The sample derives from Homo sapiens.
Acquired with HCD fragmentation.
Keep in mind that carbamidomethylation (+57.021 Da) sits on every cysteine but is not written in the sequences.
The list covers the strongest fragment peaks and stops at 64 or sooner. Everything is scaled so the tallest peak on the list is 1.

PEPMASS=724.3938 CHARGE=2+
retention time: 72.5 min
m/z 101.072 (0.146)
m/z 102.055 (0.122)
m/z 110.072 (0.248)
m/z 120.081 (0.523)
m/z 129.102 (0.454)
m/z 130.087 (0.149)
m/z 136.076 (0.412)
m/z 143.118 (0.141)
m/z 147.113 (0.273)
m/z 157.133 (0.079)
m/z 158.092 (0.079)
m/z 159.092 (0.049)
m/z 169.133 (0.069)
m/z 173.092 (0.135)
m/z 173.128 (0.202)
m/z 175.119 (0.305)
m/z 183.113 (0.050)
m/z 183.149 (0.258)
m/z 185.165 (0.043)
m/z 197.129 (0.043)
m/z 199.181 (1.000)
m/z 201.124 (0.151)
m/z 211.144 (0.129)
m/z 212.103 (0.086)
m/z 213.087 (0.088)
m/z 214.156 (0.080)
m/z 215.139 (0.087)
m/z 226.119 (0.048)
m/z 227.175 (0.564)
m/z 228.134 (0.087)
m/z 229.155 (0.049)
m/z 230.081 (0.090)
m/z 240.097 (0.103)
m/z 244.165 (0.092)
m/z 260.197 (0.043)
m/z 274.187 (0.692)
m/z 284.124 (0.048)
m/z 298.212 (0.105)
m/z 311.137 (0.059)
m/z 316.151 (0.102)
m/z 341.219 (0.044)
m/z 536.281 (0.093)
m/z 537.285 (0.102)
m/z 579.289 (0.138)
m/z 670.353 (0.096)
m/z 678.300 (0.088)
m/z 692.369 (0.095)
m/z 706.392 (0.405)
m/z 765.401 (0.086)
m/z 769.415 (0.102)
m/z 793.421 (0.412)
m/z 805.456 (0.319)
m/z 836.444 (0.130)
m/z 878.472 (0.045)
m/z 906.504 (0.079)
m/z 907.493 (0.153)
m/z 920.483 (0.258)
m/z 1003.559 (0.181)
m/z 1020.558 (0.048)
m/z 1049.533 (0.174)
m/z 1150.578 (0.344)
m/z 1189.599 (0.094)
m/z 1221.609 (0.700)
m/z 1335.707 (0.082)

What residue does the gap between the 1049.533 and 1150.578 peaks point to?
It works out to 101.045, which fits threonine (T) (residue mass 101.048).

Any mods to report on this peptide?
Nope.

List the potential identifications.
IIATEDVGIFDVR
Posterior probability: 0.99

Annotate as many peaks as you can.
a2	199.181
y11	1221.609
y2	274.187
b2	227.175
immonium F	120.081
y6	706.392
y10	1150.578
y7	805.456
y1	175.119
y8	920.483
y9	1049.533
internal-AT	173.092
immonium E	102.055
b3	298.212
y4	536.281
y1-NH3	158.092